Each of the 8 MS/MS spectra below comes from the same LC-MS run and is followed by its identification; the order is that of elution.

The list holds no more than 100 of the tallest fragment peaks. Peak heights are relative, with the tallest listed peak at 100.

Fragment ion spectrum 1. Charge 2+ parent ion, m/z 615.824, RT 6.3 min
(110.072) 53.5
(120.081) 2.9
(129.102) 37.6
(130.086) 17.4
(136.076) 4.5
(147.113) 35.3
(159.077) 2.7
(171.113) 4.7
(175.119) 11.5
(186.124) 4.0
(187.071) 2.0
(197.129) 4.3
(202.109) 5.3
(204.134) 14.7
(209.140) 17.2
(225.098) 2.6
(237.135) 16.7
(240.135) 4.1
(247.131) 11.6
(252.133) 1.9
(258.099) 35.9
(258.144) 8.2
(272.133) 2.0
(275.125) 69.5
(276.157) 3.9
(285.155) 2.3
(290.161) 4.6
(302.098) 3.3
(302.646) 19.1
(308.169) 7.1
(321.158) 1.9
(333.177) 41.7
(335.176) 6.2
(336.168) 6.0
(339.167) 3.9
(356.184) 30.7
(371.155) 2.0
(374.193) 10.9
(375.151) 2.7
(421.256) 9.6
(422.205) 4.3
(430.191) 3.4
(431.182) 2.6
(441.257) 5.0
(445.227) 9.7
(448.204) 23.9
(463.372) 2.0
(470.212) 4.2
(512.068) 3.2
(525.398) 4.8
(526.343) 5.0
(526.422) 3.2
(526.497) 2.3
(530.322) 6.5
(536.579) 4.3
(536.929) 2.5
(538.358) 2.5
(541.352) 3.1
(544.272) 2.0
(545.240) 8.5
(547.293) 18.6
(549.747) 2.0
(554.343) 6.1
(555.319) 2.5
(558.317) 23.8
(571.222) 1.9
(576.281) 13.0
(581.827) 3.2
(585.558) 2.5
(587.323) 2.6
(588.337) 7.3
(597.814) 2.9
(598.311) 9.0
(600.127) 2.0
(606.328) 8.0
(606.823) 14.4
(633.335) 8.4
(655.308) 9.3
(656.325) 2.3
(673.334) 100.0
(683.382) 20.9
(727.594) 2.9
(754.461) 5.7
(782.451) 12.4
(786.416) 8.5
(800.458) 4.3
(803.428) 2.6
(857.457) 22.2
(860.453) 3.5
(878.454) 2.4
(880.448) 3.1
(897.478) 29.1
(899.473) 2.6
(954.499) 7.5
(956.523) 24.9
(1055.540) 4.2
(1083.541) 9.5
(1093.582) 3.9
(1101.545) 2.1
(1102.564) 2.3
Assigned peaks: 673.334 y(7), 275.125 b(2), 110.072 immonium H, 129.102 y(1)-H2O, 147.113 y(1), 356.184 b(3)-H2O, 956.523 y(10), 558.317 b(5), 857.457 y(9), 547.293 y(11)++, 130.086 y(1)-NH3, 209.140 int. HV-CO, 237.135 int. HV, 204.134 y(2), 606.823 parent-H2O++, 576.281 y(6), 247.131 a(2), 374.193 b(3), 445.227 b(4), 421.256 int. HVAL, 786.416 y(8), 308.169 int. HVA, 530.322 a(5), 335.176 y(3), 171.113 int. VA, 422.205 y(4), 186.124 y(2)-H2O, 1093.582 y(11), 339.167 int. PPGS, 878.454 b(9)-H2O, 252.133 int. PPG
Proposed peptide: HHVALPPGSMGK
Chance of being right: 99%

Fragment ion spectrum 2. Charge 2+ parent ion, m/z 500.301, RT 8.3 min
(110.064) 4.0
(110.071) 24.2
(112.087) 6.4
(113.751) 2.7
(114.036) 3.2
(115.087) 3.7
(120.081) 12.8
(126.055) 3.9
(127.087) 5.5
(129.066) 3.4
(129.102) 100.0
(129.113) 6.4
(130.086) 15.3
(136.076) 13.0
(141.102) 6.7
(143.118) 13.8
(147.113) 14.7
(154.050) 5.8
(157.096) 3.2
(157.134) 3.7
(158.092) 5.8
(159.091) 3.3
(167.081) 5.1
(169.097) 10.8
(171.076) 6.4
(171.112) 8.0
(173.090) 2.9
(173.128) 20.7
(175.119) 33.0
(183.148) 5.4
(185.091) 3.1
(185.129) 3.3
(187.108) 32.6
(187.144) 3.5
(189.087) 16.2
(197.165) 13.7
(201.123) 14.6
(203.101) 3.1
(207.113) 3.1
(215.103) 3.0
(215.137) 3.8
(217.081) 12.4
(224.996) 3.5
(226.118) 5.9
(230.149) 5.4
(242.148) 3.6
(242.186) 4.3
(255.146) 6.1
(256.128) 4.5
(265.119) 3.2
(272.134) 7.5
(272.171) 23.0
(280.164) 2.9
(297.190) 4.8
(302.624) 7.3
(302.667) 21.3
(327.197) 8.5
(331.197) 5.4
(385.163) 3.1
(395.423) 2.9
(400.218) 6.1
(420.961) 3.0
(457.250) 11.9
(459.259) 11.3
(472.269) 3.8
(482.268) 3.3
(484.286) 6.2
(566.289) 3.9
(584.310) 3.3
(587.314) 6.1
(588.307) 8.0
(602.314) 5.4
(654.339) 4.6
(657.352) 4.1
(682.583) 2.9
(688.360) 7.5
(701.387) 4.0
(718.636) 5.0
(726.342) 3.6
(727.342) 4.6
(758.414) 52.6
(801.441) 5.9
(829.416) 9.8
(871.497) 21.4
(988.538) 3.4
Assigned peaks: 758.414 y(7), 175.119 y(1), 871.497 y(8), 459.259 y(4), 588.307 y(5), 112.087 immonium R-NH3, 129.113 immonium R, 158.092 y(1)-NH3, 242.186 b(2), 701.387 y(6)
Proposed peptide: KIGIENIGR
Chance of being right: 99%

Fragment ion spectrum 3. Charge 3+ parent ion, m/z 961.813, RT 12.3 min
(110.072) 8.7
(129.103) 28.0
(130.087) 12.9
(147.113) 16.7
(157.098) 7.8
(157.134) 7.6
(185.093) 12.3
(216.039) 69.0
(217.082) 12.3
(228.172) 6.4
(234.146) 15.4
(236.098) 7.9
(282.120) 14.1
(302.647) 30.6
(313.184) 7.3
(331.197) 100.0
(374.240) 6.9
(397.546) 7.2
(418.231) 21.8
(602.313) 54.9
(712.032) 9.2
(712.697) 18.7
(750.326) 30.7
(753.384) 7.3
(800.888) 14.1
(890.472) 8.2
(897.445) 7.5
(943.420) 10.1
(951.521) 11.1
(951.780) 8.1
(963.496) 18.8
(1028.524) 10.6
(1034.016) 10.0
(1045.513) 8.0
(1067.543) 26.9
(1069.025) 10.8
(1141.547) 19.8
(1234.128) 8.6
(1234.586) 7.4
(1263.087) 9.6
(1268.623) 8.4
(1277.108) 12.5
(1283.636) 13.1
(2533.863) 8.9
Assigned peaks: 331.197 y(3), 602.313 y(6), 750.326 b(7), 129.103 y(1)-H2O, 1067.543 y(21)++, 418.231 y(4), 1141.547 b(22)++, 147.113 y(1), 234.146 y(2), 800.888 b(15)++, 1283.636 y(13), 130.087 y(1)-NH3, 1277.108 b(25)++, 185.093 int. SP, 217.082 int. SE, 1028.524 y(10), 157.098 y(3)-H2O++, 157.134 a(2), 313.184 y(3)-H2O
Proposed peptide: IASESFDGPRPARSEPASPISEPSSPSK
Chance of being right: 90%

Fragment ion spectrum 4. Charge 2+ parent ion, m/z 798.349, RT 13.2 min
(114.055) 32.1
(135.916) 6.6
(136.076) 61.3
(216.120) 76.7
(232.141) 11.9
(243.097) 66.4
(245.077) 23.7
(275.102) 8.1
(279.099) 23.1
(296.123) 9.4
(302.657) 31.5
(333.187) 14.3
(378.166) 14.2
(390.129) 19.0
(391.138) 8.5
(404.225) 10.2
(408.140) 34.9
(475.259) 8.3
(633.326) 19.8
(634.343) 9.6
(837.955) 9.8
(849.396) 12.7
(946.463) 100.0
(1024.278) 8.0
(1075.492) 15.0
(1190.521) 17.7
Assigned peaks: 946.463 y(10), 243.097 b(2), 136.076 immonium Y, 408.140 int. EYD, 114.055 b(1), 245.077 int. DE, 279.099 int. YD, 633.326 y(7), 390.129 int. EYD-H2O, 1190.521 y(12), 1075.492 y(11), 333.187 y(3), 378.166 a(3), 849.396 y(9), 232.141 y(2), 404.225 y(4), 475.259 y(5)
Proposed peptide: [+42.0106]-AEYDEPSEGTAATGR
Chance of being right: 99%

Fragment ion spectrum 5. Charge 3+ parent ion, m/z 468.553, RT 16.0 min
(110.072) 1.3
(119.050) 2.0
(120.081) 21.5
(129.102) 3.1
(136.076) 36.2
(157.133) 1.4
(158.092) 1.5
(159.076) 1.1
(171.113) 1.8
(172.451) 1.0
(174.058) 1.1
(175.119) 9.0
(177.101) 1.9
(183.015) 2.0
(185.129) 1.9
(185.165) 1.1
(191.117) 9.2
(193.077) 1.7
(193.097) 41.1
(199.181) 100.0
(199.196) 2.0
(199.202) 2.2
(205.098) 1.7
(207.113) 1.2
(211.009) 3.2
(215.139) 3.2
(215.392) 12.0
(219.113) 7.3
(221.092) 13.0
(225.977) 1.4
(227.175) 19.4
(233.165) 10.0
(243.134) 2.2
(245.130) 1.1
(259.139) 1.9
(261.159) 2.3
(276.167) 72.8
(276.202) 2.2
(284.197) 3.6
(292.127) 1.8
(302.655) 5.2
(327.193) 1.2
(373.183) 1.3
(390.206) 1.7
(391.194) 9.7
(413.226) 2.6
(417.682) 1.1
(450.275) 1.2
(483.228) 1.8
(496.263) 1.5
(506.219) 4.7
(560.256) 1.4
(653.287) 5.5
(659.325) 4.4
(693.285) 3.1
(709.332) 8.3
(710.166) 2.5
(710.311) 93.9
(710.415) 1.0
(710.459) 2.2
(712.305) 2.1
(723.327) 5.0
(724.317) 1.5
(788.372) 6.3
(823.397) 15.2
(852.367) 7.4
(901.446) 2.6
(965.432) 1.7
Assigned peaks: 276.167 y(2), 193.097 a(2), 136.076 immonium Y, 120.081 immonium F, 221.092 b(2), 175.119 y(1), 852.367 y(6), 788.372 y(6)-CH4SO, 723.327 y(5), 659.325 y(5)-CH4SO, 901.446 y(7)-CH4SO, 413.226 y(3), 259.139 y(2)-NH3, 292.127 b(3), 483.228 y(7)++, 158.092 y(1)-NH3, 496.263 y(4)-CH4SO, 560.256 y(4), 110.072 immonium H, 207.113 y(3)++, 417.682 y(6)-H2O++
Proposed peptide: GYAFIEYM[+15.9949]HTR
Chance of being right: 99%

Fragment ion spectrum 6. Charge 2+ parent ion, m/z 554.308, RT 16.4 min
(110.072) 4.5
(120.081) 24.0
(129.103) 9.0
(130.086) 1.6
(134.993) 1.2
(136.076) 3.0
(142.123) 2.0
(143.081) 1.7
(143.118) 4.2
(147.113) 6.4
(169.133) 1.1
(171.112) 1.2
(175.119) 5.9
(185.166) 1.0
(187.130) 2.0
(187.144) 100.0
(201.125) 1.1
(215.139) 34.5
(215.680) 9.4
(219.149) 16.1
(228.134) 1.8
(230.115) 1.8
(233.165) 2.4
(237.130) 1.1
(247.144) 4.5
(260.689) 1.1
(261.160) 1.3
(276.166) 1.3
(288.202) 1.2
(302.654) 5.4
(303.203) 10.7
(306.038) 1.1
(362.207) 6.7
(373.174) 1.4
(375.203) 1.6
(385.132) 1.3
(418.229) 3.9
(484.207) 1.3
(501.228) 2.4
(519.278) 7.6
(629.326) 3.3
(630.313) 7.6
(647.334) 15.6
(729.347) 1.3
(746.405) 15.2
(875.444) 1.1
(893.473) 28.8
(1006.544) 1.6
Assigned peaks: 187.144 a(2), 215.139 b(2), 893.473 y(8), 120.081 immonium F, 219.149 int. FV-CO, 647.334 y(6), 746.405 y(7), 303.203 y(3), 129.103 y(1)-H2O, 630.313 y(6)-NH3, 519.278 y(5), 362.207 b(3), 147.113 y(1), 247.144 int. FV, 418.229 y(4), 629.326 y(6)-H2O, 233.165 int. LF-CO, 230.115 int. QT, 228.134 int. VQ, 375.203 int. FVQ, 130.086 y(1)-NH3, 373.174 int. TDGV, 261.160 int. LF
Proposed peptide: TLFVQTDGVK
Chance of being right: 99%

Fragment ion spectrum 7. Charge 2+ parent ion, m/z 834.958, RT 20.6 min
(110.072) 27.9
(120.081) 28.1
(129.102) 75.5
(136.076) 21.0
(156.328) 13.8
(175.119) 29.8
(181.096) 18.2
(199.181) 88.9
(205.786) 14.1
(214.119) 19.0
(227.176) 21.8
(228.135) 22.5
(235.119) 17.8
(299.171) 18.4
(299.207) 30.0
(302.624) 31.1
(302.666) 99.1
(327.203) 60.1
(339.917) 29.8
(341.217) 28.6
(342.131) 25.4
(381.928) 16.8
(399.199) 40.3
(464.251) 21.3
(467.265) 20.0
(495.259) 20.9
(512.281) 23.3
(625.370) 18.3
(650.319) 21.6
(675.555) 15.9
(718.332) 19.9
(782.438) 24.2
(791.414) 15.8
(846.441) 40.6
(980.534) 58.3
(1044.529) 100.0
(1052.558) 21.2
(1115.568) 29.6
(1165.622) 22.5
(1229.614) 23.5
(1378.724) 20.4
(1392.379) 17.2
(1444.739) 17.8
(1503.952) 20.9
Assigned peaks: 1044.529 y(10), 199.181 a(2), 129.102 y(1)-H2O, 327.203 int. IGGV, 980.534 y(10)-CH4SO, 846.441 y(8), 1115.568 y(11), 341.217 b(4), 782.438 y(8)-CH4SO, 1229.614 y(12), 1165.622 y(12)-CH4SO, 228.135 int. IGG, 227.176 b(2), 650.319 y(6), 464.251 y(4), 1378.724 y(15)-CH4SO, 214.119 int. GGV, 625.370 b(7)
Proposed peptide: IIGGVNAPTPVGELGM[+15.9949]K
Chance of being right: 99%

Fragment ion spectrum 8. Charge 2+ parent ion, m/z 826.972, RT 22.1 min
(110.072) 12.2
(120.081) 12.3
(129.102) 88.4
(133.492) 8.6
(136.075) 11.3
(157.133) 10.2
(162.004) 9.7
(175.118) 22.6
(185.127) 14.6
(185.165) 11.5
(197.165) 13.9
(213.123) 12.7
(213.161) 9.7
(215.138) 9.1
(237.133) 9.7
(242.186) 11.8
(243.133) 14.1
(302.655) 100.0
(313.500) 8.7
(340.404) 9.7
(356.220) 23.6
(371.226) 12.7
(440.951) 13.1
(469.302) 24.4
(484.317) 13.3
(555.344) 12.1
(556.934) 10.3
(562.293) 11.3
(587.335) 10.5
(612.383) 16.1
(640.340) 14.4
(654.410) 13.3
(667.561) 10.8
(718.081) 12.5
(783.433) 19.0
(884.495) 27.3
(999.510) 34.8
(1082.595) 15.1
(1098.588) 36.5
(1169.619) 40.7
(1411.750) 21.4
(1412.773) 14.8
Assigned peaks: 1169.619 y(11), 1098.588 y(10), 999.510 y(9), 884.495 y(8), 175.118 y(1), 1411.750 y(13), 783.433 y(7), 612.383 y(5), 654.410 b(6), 484.317 b(4), 371.226 b(3), 555.344 b(5), 242.186 b(2)
Proposed peptide: KLELAVDTGNPLLNR
Chance of being right: 99%

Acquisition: The sample was taken from Brachypodium distachyon. Sample details: material: leaf; health: healthy; extract: co-immunoprecipitation eluate, in-gel trypsin digest. Protein digestion was performed with trypsin. Note that the data were acquired on Q Exactive HF with HCD fragmentation.